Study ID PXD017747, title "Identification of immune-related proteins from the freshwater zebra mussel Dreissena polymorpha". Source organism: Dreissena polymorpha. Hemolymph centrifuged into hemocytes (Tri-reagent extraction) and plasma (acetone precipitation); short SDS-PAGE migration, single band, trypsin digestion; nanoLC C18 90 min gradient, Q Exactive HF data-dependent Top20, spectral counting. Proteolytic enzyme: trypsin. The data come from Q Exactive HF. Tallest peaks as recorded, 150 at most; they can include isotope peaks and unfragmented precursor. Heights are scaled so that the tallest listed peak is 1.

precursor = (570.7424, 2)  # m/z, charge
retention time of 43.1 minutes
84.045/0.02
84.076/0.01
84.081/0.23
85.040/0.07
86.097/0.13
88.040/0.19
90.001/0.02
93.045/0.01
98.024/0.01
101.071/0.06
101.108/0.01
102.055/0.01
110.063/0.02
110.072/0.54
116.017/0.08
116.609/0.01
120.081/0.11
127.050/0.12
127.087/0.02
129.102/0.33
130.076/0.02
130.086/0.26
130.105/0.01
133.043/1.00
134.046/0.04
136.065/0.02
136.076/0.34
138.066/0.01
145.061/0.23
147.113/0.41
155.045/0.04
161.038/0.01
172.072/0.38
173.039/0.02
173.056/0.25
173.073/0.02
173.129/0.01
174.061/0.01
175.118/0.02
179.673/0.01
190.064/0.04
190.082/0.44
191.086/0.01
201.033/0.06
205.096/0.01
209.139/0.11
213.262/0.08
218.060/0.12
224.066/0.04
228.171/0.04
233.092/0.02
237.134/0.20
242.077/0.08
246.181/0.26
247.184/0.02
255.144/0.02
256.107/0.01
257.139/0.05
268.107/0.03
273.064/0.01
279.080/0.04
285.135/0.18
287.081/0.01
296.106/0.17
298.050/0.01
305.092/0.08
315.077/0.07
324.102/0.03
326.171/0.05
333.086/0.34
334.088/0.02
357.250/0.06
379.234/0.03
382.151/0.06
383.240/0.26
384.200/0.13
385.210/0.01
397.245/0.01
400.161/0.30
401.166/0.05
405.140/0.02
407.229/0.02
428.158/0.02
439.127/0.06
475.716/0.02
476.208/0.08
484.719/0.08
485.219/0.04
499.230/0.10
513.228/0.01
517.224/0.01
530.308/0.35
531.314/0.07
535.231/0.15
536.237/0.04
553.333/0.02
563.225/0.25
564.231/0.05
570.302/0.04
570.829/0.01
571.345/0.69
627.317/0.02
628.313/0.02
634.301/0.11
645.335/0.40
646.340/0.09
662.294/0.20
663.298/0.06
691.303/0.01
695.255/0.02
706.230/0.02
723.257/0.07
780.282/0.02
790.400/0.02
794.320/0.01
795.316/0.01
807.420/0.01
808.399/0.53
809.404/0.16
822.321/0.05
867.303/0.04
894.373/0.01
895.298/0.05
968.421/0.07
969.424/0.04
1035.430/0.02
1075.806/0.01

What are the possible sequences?
DGC(cam)YDFHVK
Confidence: secure, 99%

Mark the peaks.
147.113 y1 | 246.181 y2 | 383.240 y3 | 530.308 y4 | 645.335 y5 | 808.399 y6 | 968.421 y7 | 484.719 y7(2+) | 513.228 y8(2+) | 173.056 b2 | 333.086 b3 | 895.298 b7 | 129.102 y1-18 | 130.086 y1-17 | 228.171 y2-18 | 628.313 y5-17 | 475.716 y7-18(2+) | 476.208 y7-17(2+) | 155.045 b2-18 | 315.077 b3-18 | 88.040 a1 | 145.061 a2 | 305.092 a3 | 867.303 a7 | 190.064 GC(cam)-28 internal | 209.139 HV-28 internal | 218.060 GC(cam) internal | 237.134 HV internal | 257.139 FH-28 internal | 285.135 FH internal | 296.106 C(cam)Y-28 internal | 324.102 C(cam)Y internal | 384.200 FHV internal | 400.161 DFH internal | 439.127 C(cam)YD internal | 499.230 DFHV internal | 563.225 YDFH internal | 84.081 K-17 immonium | 101.108 K immonium | 110.072 H immonium | 120.081 F immonium | 133.043 C(cam) immonium | 136.076 Y immonium | 130.105 y1-18+i | 134.046 C(cam) immonium+i | 174.061 b2+i | 247.184 y2+i | 334.088 b3+i | 401.166 DFH internal+i | 485.219 y7(2+)+i | 531.314 y4+i | 564.231 YDFH internal+i | 646.340 y5+i | 809.404 y6+i | 969.424 y7+i

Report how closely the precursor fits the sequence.
The calculated m/z is 570.7426, so the error is -0.3 ppm.

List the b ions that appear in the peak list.
b2, b3 and b7.

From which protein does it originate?
Alpha-2-macroglobulin (DPMN_107739, A0A9D4K7I7), residues 318 to 326.

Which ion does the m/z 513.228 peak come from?
The signal at m/z 513.228 corresponds to y8(2+), namely the last 8 residues (GCYDFHVK), charge 2+.